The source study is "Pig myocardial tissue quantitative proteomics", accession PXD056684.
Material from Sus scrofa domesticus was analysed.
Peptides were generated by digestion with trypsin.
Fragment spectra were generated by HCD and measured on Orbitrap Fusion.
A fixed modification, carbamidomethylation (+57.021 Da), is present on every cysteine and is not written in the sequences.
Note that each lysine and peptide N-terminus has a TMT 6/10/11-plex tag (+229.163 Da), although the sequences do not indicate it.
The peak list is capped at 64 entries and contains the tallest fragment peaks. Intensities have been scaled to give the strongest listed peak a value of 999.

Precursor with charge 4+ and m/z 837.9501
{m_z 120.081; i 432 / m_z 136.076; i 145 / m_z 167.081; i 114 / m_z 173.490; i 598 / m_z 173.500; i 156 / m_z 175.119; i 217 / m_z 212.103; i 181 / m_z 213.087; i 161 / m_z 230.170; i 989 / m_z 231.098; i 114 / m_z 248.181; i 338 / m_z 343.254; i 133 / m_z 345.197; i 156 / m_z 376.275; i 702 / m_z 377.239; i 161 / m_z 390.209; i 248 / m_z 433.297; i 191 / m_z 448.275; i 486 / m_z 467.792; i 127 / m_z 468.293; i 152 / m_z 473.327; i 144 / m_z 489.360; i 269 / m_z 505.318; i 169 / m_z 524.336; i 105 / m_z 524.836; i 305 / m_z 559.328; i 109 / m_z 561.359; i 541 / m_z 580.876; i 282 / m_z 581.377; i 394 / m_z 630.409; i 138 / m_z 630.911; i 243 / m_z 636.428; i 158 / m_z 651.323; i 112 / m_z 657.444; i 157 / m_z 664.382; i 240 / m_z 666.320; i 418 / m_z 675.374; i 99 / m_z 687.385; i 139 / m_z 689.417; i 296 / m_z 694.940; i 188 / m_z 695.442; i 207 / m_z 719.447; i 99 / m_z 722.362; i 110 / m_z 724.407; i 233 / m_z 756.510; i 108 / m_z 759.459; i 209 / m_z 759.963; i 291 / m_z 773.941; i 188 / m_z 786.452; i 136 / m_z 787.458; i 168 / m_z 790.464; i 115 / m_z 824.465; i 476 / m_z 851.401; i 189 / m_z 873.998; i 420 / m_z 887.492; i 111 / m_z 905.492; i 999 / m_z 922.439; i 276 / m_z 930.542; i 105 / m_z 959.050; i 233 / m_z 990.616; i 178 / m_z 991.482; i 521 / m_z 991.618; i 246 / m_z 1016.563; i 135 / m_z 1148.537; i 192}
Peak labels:
- y1, 175.119
- y3, 390.209
- y5, 666.320
- y8, 991.482
- y10^2+, 724.407
- y11^2+, 773.941
- y12^2+, 824.465
- y13^2+, 873.998
- y14^2+, 930.542
- y15^2+, 959.050
- y16^2+, 1016.563
- b1, 377.239
- b2, 448.275
- b3, 561.359
- b4, 689.417
- b5, 790.464
- b6, 905.492
- int. TVVK, 657.444
- imm F, 120.081
- intact tag, 230.170
Match: FAIQTDPNSNDGLVTVVKPIDFETNR - firm, 99%
Modifications: only the fixed ones
Theoretical neutral mass: 3347.7767 Da
Measured neutral mass: 3347.771 Da